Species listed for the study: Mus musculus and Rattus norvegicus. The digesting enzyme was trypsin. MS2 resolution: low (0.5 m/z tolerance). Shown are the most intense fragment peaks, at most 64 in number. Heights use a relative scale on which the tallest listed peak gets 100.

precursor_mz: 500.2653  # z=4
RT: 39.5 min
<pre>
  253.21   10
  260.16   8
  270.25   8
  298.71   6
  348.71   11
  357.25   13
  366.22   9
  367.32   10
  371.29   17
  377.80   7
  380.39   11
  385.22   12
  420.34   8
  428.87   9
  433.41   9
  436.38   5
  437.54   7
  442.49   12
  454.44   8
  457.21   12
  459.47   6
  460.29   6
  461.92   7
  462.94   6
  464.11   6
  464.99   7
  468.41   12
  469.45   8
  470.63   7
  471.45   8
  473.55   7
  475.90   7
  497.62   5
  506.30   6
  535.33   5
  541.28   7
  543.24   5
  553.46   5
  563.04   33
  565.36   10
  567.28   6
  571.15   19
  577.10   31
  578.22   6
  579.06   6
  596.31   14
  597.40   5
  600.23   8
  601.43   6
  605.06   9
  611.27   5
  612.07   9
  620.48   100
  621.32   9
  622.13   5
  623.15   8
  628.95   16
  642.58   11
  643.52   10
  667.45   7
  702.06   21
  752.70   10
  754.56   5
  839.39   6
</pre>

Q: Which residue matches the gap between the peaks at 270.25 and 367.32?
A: The two peaks differ by 97.07; this matches proline (P), residue mass 97.05.

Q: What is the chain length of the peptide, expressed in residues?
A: Its length is 16 residues.

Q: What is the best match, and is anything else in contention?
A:
* LRPQTYDLQESNVH[+57.0215]LK 85%
* something else 15%

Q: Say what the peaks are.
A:
  253.21 b2-17
  260.16 y2
  270.25 b2
  367.32 b3
  380.39 b6(2+)
  442.49 y7(2+)
  454.44 y3
  468.41 y11(3+)
  506.30 y8(2+)
  535.33 y4-18
  553.46 y4
  563.04 y9(2+)
  577.10 y14(3+)
  596.31 b5
  597.40 b5+i
  620.48 y10(2+)
  623.15 b10(2+) or y15-18(3+)
  667.45 y5
  702.06 y11(2+)
  752.70 y12(2+)
  754.56 y6

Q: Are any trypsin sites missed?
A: None present.